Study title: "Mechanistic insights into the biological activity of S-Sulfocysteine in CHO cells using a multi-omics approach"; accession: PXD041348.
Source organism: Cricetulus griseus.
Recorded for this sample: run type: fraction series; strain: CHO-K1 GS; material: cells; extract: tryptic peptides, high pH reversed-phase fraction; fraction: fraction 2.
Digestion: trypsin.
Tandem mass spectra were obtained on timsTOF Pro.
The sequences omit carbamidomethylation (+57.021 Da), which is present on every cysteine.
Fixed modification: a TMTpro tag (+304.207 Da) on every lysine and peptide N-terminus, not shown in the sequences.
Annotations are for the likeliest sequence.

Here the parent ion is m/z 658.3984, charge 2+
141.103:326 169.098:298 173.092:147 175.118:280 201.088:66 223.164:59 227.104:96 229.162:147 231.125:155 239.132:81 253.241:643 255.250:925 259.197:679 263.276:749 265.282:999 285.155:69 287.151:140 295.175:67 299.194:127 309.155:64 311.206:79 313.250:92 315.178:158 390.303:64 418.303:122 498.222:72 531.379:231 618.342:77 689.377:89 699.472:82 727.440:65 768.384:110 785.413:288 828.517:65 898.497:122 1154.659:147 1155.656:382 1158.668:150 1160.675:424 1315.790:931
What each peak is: 175.118 (y1 +R); 785.413 (y7); 898.497 (y8 +I); 418.303 (b1 +L); 531.379 (b2 +I); 699.472 (b4 +PA); 828.517 (b5 +E); 768.384 (y7-NH3); 390.303 (a1); 1315.790 (precursor)
Peptide matches:
1. LIPAEEALR | moderate, 80%
Observed mass: 1314.782 Da